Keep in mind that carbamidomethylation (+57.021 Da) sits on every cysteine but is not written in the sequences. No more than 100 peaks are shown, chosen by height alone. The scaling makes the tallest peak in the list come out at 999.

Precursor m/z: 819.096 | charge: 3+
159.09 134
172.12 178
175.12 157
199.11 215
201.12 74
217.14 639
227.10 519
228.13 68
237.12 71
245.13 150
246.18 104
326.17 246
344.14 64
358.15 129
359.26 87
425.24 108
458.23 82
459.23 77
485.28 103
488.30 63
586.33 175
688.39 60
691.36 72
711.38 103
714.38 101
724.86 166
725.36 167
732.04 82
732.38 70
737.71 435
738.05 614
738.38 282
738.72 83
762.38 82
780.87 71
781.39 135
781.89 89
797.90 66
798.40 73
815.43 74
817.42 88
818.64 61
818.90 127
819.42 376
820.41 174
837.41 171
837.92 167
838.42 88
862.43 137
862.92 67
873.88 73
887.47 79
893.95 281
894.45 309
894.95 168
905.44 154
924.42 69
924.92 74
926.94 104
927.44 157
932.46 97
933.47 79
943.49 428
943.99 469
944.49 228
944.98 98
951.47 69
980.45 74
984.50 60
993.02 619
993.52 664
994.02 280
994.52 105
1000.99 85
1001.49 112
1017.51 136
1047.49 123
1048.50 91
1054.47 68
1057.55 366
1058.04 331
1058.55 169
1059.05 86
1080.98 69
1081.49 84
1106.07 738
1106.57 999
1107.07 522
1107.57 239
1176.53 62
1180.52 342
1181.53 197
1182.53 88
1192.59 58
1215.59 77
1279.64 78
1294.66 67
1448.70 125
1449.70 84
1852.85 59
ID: MLPEVVLLRDIEDDEAEELVK - high, 99%
Theoretical neutral mass: 2454.2564 Da
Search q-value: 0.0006
Measured neutral mass: 2454.266 Da
Residues whose order the peaks leave open: M1-L2, R9-I11, A16-E17, V20-K21
What each peak is:
246.18,y2 +VK
359.26,y3 +L
488.30,y4 +E
688.39,y6 +AE
817.42,y7 +E
932.46,y8 +D
1047.49,y9 +D
1176.53,y10 +E
780.87,y13++ +RDI
837.41,y14++ +L
893.95,y15++ +L
943.49,y16++ +V
993.02,y17++ +V
1057.55,y18++ +E
1106.07,y19++ +P
737.71,y19+++
245.13,b2 +ML
984.50,b17++
458.23,y8-NH3++
217.14,a2
326.17,int(PEV)
425.24,int(PEVV)
738.05,y19+++ iso1
738.38,y19+++ iso2
738.72,y19+++ iso3
837.92,y14++ iso1
838.42,y14++ iso2
894.45,y15++ iso1
943.99,y16++ iso1
944.49,y16++ iso2
944.98,y16++ iso3
993.52,y17++ iso1
994.02,y17++ iso2
994.52,y17++ iso3
1048.50,y9 iso1
1106.57,y19++ iso1
1107.07,y19++ iso2
1107.57,y19++ iso3

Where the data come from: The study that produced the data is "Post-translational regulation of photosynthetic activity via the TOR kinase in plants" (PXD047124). The material is from Nicotiana benthamiana. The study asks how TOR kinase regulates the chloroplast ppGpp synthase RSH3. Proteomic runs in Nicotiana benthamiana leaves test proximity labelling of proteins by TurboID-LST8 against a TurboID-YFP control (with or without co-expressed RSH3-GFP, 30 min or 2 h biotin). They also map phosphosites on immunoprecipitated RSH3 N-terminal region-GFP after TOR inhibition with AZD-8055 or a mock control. Sample conditions: material: leaf; treatment: vehicle (DMSO). The proteins underwent trypsin digestion. Fragmentation by HCD; spectra measured on Q Exactive.